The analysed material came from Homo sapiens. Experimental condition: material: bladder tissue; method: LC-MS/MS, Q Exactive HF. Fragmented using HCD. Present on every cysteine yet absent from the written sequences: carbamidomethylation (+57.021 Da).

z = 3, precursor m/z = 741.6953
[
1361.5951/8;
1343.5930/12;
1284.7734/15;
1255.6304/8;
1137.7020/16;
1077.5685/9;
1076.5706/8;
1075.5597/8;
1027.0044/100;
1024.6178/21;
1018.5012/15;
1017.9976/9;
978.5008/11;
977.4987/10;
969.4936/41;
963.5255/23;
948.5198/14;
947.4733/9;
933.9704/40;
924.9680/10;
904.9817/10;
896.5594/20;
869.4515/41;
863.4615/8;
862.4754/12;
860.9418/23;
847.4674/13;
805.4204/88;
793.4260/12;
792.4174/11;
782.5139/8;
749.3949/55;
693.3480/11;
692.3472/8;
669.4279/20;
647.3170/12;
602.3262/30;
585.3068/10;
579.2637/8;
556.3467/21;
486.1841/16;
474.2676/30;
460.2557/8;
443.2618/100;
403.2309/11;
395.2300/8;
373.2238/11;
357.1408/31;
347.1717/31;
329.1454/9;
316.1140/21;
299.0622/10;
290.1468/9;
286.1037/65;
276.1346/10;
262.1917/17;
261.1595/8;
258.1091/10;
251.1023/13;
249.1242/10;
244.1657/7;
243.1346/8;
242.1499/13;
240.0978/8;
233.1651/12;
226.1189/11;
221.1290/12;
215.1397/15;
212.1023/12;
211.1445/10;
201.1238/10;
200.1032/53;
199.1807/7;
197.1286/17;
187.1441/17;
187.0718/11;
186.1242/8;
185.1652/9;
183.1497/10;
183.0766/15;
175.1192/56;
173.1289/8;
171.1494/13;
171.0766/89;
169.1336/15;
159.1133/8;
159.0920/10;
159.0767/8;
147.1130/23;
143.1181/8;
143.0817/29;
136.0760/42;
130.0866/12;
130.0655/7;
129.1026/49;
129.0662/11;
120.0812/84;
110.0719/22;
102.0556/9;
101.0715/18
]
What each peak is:
| m/z | ion |
|---|---|
| 175.1192 | y1 |
| 290.1468 | y2 |
| 403.2309 | y3 |
| 474.2676 | y4 |
| 602.3262 | y5 |
| 749.3949 | y6 |
| 862.4754 | y7 |
| 963.5255 | y8 |
| 1255.6304 | y10 |
| 805.4204 | y13^2+ |
| 869.4515 | y14^2+ |
| 933.9704 | y15^2+ |
| 969.4936 | y16^2+ |
| 1027.0044 | y17^2+ |
| 171.0766 | b1 |
| 286.1037 | b2 |
| 357.1408 | b3 |
| 486.1841 | b4 |
| 1361.5951 | b11 |
| 860.9418 | y14-NH3^2+ |
| 924.9680 | y15-H2O^2+ |
| 1017.9976 | y17-H2O^2+ |
| 1343.5930 | b11-H2O |
| 143.0817 | a1 |
| 258.1091 | a2 |
| 329.1454 | a3 |
| 159.0767 | DA-CO internal |
| 187.0718 | DA internal |
| 187.1441 | TL-CO internal |
| 197.1286 | TL-H2O internal |
| 200.1032 | QA internal |
| 215.1397 | TL internal |
| 226.1189 | QP internal |
| 233.1651 | LF-CO internal |
| 261.1595 | LF internal |
| 276.1346 | FQ internal |
| 316.1140 | DAE internal |
| 347.1717 | FQA internal |
| 460.2557 | LFQA internal |
| 647.3170 | PTRYE internal |
| 101.0715 | imm. Q |
| 102.0556 | imm. E |
| 120.0812 | imm. F |
| 136.0760 | imm. Y |
| 1018.5012 | y17-H2O^2+ isotope |
Ranked matches:
1. (ac)-QDAEQPTRYETLFQALDR: very strong
Formula: C96H147N27O34; Theoretical neutral mass: 2222.0604 Da; Mass error: +1.7 ppm; Explained intensity: 62%; Protein's organism: Homo sapiens; Observed mass: 2222.064 Da; Residues the ladder does not order: P6-R8, Y9-E10